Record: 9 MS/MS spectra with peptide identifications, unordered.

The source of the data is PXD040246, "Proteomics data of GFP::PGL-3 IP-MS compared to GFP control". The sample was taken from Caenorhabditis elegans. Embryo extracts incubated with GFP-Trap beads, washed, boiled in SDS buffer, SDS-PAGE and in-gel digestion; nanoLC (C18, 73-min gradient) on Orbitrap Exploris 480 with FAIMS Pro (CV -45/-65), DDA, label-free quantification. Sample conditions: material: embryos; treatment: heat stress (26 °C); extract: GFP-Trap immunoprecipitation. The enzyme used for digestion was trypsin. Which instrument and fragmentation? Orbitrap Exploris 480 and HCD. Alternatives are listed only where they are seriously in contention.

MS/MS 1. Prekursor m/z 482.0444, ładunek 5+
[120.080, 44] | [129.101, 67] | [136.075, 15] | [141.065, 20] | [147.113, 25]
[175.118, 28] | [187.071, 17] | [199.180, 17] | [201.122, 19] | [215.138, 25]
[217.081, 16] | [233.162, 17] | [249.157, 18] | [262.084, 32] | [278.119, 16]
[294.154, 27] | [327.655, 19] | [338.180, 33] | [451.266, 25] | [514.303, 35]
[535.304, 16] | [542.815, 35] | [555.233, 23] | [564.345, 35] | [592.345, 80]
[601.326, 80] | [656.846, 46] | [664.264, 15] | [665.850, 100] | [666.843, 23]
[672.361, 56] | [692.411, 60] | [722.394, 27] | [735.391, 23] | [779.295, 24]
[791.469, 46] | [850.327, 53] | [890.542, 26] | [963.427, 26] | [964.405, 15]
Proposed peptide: ADYHTFDILEDEEVRQGLKK
Certainty: 0.90
Modifications: none; Backbone bonds with an ion: 5 of 19; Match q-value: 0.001; Protein match: Glutaredoxin 3 (glrx-3, H2KZJ5); Residues: 284-303
Fragment assignments: y1 at 147.113, y10²⁺ at 601.326, y11²⁺ at 665.850, y12²⁺ at 722.394, b2 at 187.071, b8 at 963.427, y1-H2O at 129.101, y9-NH3²⁺ at 535.304, y11-H2O²⁺ at 656.846, immonium F at 120.080, immonium Y at 136.075

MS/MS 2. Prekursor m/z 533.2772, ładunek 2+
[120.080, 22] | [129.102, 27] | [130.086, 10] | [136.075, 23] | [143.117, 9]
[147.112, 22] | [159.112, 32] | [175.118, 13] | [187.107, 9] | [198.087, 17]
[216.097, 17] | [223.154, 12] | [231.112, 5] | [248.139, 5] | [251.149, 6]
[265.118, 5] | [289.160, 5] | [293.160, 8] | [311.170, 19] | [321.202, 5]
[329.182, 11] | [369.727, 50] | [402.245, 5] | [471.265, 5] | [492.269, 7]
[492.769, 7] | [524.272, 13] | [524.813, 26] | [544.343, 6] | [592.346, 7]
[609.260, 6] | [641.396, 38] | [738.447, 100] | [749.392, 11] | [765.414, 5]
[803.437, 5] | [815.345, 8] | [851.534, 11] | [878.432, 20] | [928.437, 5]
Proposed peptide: QFQM(ox)LLNR
Certainty: 0.90
Modifications: oxidation on M4; Backbone bonds with an ion: 3 of 7; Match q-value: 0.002; Protein match: Small Nuclear RNA (snRNA) Associated protein (sna-2, Q94050); Residues: 55-62
Fragment assignments: y1 at 175.118, y2 at 289.160, y3 at 402.245, a2 at 248.139, p-H2O²⁺ at 524.272, immonium F at 120.080

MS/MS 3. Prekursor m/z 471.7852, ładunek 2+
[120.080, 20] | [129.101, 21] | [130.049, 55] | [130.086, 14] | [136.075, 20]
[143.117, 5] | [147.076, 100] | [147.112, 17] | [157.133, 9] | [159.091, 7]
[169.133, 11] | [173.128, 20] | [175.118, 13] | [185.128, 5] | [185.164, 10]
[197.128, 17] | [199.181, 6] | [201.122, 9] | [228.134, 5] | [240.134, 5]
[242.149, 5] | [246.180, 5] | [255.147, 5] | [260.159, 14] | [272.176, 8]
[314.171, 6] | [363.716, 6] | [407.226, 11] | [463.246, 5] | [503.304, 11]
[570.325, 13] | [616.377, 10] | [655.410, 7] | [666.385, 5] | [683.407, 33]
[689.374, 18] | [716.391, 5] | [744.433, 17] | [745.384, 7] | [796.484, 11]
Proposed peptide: KQIEALIQ
Certainty: 0.90
Modifications: none; Backbone bonds with an ion: 3 of 7; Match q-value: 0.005; Protein match: DNA-directed RNA polymerases I and III subunit RPAC1 (rpac-40, Q9UAY9); Residues: 359-366
Fragment assignments: y1 at 147.076, y2 at 260.159, b5 at 570.325, b6 at 683.407, b7 at 796.484, y1-NH3 at 130.049, y2-H2O at 242.149, b2-NH3 at 240.134, b6-NH3 at 666.385, a6 at 655.410, internal AL-CO at 157.133, internal AL at 185.128, internal IEA at 314.171

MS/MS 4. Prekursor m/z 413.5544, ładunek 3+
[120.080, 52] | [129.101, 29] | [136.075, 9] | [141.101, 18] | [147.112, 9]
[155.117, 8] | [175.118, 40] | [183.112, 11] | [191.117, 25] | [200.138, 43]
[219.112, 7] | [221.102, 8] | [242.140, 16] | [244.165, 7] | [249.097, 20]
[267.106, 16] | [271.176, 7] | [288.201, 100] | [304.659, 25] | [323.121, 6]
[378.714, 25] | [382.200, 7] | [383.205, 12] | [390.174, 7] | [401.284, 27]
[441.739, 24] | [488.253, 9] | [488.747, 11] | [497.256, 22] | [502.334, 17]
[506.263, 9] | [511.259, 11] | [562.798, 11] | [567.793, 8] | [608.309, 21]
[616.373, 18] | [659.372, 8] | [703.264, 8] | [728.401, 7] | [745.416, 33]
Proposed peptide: NLEHENTILR
Certainty: 0.99
Modifications: none; Backbone bonds with an ion: 9 of 9; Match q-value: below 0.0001; Protein match: Myosin-3 (myo-3, P12844); Residues: 1348-1357
Fragment assignments: y1 at 175.118, y2 at 288.201, y3 at 401.284, y4 at 502.334, y5 at 616.373, y6 at 745.416, y7²⁺ at 441.739, y8²⁺ at 506.263, y9²⁺ at 562.798, y2-NH3 at 271.176, y8-H2O²⁺ at 497.256, a2 at 200.138, internal EH-H2O at 249.097, internal EH at 267.106

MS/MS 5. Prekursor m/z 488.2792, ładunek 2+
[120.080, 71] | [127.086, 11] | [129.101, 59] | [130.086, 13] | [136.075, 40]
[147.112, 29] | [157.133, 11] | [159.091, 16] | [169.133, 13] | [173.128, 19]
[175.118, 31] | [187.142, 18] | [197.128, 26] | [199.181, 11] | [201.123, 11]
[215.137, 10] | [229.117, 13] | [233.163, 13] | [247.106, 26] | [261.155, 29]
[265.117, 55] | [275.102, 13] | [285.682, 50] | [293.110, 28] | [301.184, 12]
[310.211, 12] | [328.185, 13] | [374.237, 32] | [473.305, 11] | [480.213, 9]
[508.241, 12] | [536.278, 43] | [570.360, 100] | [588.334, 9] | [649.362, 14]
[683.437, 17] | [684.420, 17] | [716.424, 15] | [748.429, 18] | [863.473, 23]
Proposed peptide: EYLPVLNK
Certainty: 0.99
Modifications: none; Backbone bonds with an ion: 6 of 7; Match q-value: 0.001; Protein match: Elongator complex protein 1 (elpc-1, Q9N595); Residues: 808-815
Fragment assignments: y1 at 147.112, y2 at 261.155, y3 at 374.237, y4 at 473.305, y5 at 570.360, y5²⁺ at 285.682, y6 at 683.437, b2 at 293.110, y1-H2O at 129.101, y1-NH3 at 130.086, b2-H2O at 275.102, a2 at 265.117, internal PV-CO at 169.133, internal PV at 197.128, internal LPV at 310.211, immonium Y at 136.075

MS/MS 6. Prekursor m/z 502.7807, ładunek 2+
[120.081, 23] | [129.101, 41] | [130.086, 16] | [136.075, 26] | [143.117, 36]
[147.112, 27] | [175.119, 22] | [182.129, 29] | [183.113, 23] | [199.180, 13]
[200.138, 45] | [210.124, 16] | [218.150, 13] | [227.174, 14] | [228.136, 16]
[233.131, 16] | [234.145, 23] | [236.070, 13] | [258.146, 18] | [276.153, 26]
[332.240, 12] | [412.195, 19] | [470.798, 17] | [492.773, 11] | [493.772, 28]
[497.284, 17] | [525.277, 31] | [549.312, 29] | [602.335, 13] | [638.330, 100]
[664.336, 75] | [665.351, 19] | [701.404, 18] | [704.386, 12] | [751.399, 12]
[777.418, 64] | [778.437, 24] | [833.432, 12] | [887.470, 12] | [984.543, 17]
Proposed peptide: QVLDGAVFR
Certainty: 0.95
Modifications: none; Backbone bonds with an ion: 4 of 8; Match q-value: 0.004; Protein match: Piwi-like protein ergo-1 (ergo-1, O61931); Residues: 639-647
Fragment assignments: y1 at 175.119, y5 at 549.312, y6 at 664.336, y7 at 777.418, b2 at 228.136, b2-H2O at 210.124, b7-H2O at 665.351, a2 at 200.138, p-H2O²⁺ at 493.772, immonium F at 120.081

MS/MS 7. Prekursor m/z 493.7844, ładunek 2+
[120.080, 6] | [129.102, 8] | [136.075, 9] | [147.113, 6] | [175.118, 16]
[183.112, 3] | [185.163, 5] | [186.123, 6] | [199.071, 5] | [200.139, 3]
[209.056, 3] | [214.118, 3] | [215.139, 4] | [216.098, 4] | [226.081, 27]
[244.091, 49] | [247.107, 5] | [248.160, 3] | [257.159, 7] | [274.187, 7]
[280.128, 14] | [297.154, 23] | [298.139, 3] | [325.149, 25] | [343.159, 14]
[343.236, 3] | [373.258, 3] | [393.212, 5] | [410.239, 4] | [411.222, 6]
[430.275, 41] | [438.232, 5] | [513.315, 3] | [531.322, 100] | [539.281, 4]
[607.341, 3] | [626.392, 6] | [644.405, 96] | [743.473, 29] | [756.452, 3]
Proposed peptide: ENVLTGVVR
Certainty: 0.99
Modifications: none; Backbone bonds with an ion: 6 of 8; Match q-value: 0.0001; Protein match: Putative transcription elongation factor S-II (T24H10.1, P52652); Residues: 215-223
Fragment assignments: y1 at 175.118, y2 at 274.187, y4 at 430.275, y5 at 531.322, y6 at 644.405, y7 at 743.473, b2 at 244.091, b3 at 343.159, y2-NH3 at 257.159, y5-H2O at 513.315, y6-H2O at 626.392, b2-H2O at 226.081, b3-H2O at 325.149, b4-H2O at 438.232, b5-H2O at 539.281, a2 at 216.098, internal NV-CO at 186.123, internal NV at 214.118, internal LT at 215.139

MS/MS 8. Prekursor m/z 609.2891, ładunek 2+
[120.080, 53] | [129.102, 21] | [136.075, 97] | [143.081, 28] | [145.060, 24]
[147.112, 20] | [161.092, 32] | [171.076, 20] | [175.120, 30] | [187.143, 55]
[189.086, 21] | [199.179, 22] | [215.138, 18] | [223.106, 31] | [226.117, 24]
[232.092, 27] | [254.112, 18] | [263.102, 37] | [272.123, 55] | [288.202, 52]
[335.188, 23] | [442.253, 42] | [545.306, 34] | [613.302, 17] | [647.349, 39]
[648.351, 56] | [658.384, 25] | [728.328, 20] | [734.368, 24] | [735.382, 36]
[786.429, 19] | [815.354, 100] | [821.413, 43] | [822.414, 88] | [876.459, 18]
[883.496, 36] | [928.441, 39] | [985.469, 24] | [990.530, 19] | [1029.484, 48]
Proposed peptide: STTLSDFMTSK
Certainty: 0.99
Modifications: none; Backbone bonds with an ion: 7 of 10; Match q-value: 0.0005; Protein match: MMS19 nucleotide excision repair protein (mms-19, O76384); Residues: 26-36
Fragment assignments: y1 at 147.112, y3 at 335.188, y5 at 613.302, y6 at 728.328, y7 at 815.354, y8 at 928.441, y9 at 1029.484, b2 at 189.086, y1-H2O at 129.102, b2-H2O at 171.076, b3-H2O at 272.123, a2 at 161.092, immonium F at 120.080

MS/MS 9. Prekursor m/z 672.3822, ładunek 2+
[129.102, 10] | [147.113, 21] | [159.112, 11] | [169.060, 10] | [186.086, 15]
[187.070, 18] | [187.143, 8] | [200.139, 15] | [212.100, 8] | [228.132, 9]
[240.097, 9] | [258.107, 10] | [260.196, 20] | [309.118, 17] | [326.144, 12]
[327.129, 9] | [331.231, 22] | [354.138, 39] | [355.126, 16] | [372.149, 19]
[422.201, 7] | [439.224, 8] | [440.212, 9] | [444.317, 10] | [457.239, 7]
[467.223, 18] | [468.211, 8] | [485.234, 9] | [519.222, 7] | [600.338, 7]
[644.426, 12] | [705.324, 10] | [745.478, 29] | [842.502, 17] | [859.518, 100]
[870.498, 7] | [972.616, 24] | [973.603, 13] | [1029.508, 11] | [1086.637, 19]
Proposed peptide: EGANINTSLLALK
Certainty: 0.99
Modifications: none; Backbone bonds with an ion: 10 of 12; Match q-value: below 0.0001; Protein match: Kinesin-like protein (KLP-7, Q8MYB5); Residues: 574-586
Fragment assignments: y1 at 147.113, y2 at 260.196, y3 at 331.231, y4 at 444.317, y6 at 644.426, y7 at 745.478, y8 at 859.518, y9 at 972.616, y10 at 1086.637, b2 at 187.070, b3 at 258.107, b4 at 372.149, b5 at 485.234, y1-H2O at 129.102, y8-NH3 at 842.502, b2-H2O at 169.060, b3-H2O at 240.097, b4-H2O at 354.138, b4-NH3 at 355.126, b5-H2O at 467.223, b5-NH3 at 468.211, a5 at 457.239, internal AN at 186.086, internal NI-CO at 200.139, internal NI at 228.132